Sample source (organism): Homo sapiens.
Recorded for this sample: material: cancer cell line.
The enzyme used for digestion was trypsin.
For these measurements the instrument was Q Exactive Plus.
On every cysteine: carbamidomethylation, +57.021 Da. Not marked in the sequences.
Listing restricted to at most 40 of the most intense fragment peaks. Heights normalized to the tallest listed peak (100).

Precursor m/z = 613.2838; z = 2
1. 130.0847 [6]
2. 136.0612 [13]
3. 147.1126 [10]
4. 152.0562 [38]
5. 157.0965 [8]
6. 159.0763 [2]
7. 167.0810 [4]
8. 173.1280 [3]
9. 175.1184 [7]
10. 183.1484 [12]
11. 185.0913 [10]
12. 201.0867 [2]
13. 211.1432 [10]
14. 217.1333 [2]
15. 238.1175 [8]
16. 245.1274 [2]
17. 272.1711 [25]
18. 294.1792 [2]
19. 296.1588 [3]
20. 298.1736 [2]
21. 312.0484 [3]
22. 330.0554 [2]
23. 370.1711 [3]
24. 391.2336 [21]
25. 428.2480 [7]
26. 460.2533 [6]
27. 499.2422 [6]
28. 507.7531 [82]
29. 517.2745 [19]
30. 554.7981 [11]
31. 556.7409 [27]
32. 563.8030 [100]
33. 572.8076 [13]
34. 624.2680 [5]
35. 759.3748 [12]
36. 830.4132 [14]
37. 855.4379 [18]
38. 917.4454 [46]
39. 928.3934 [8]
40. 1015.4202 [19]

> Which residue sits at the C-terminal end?
K, that is, lysine.

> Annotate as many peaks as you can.
y1+ +K at 147.1126 | y2+ +F at 294.1792 | y3+ +P at 391.2336 | y8+ at 928.3934 | y9+ +S at 1015.4202 | y10++ +P at 556.7409 | b2+ +LP at 211.1432 | b3+ +S at 298.1736 | y1-NH3+ at 130.0847 | y4-H3PO4+ at 460.2533 | y5-H3PO4+ at 517.2745 | y7-H3PO4+ at 759.3748 | y8-H3PO4+ at 830.4132 | y9-H3PO4+ at 917.4454 | y10-H3PO4++ at 507.7531 | a2+ at 183.1484 | PS-CO internal at 157.0965 | SA internal at 159.0763 | PS-H2O internal at 167.0810 | PS internal at 185.0913 | PF-CO internal at 217.1333 | PF internal at 245.1274 | PSAN internal at 370.1711

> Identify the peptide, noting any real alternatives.
#1 LPSANQGS[+79.9663]PFK (0.99)

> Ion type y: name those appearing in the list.
y1, y2, y3, y8, y9 and y10.